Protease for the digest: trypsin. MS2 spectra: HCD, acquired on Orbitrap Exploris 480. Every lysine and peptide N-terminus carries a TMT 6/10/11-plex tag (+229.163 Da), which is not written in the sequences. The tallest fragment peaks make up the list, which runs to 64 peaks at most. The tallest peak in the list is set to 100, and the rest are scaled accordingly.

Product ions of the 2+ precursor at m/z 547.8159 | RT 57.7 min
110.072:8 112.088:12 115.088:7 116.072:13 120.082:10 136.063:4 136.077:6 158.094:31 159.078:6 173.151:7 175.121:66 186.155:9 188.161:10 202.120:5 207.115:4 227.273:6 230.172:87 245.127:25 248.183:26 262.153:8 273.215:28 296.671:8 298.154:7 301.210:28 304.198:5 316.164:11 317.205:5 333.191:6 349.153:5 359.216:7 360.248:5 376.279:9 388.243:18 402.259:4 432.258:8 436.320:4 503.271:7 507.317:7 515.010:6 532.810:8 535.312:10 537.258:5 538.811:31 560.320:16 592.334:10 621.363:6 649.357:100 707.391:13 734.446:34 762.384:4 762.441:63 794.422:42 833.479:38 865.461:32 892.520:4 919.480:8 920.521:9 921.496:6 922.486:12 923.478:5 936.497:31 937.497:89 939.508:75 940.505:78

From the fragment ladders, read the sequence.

At charge 2+, a precursor m/z of 547.8159 gives a neutral mass of 1093.617 Da.

y ladder, starting at 19.018 for water plus a proton, read from the C-terminus:
y1 175.121: +156.103 = R
y2 262.153: +87.032 = S
y3 333.191: +71.038 = A
y ion 560.320: +227.129 = a gap that could be A + R, or L/I + N, or Q + V
y ion 707.391: +147.071 = F
y ion 794.422: +87.031 = S
Delta mass, final y ion to intact peptide (MH+): 300.20 = A with the terminal +229.16

The b series goes from the N-terminus, and its starting value is a proton (1.007):
b1 301.210: +300.203 = A with the terminal +229.16
b2 388.243: +87.033 = S
b3 535.312: +147.069 = F
b4 592.334: +57.022 = G
b5 649.357: +57.023 = G
b6 762.441: +113.084 = L/I
b7 833.479: +71.038 = A
(MH+ - H2O) less the final b ion: 243.13 = a gap that could be R + S

The assignment is ASFGGLASR, and calculation gives its mass as 1093.608 Da. The mass differences alone cannot distinguish L from I.

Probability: 99%
What each peak is:
112.088,immonium R-NH3
120.082,immonium F
158.094,y1-NH3
159.078,int(AS)
175.121,y1
230.172,cleaved tag
245.127,y2-NH3
262.153,y2
273.215,a1
301.210,b1
316.164,y3-NH3
333.191,y3
349.153,int(SFGG)
360.248,a2
388.243,b2
507.317,a3
535.312,b3
538.811,p-H2O++
560.320,y6
592.334,b4
621.363,a5
649.357,b5
707.391,y7
734.446,a6
762.441,b6
794.422,y8
833.479,b7